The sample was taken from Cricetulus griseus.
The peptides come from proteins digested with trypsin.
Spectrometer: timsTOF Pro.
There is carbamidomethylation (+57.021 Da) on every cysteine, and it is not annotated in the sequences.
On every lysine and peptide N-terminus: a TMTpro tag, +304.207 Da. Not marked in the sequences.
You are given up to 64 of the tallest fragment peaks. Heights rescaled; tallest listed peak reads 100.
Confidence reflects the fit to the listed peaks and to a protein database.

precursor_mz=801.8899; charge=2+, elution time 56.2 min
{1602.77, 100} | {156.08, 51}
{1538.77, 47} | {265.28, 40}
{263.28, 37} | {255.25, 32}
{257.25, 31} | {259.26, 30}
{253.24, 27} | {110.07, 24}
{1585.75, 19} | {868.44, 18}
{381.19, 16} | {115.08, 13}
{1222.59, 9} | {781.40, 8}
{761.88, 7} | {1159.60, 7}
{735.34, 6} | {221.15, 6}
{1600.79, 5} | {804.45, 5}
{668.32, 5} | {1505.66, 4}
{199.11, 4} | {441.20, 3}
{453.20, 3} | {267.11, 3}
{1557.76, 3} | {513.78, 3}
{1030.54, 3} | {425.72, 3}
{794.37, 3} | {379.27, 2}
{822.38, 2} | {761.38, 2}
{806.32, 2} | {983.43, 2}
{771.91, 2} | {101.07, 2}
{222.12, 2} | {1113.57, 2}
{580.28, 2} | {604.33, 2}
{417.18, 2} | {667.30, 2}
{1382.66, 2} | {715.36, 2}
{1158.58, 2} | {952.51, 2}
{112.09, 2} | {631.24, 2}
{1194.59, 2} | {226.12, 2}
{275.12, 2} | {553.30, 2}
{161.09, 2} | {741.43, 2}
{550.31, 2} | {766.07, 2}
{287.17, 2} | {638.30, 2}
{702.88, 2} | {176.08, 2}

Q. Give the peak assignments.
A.
156.08 y(1)
381.19 y(3)
638.30 y(5)
735.34 y(6)
822.38 y(7)
553.30 b(2)
668.32 b(3)
781.40 b(4)
868.44 b(5)
1222.59 b(8)
267.11 y(2)-NH3
604.33 b(3)-CH4SO
1030.54 b(7)-CH4SO
1194.59 a(8)
1602.77 parent
110.07 imm H

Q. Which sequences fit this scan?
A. TM(+15.99)DISPEQPQH (99%)

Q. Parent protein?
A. SEC23-interacting protein isoform X1 (Sec23ip, A0A8C2MIY7), residues 986 to 996 (other genes whose proteins hold it: 2).

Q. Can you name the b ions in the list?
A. b2, b3, b4, b5 and b8.

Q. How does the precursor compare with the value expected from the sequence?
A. Theory gives m/z 801.8913; the error is then -1.7 ppm.

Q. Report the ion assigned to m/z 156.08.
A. At m/z 156.08 the ion is y(1), which denotes the last residue (H), charge 1+.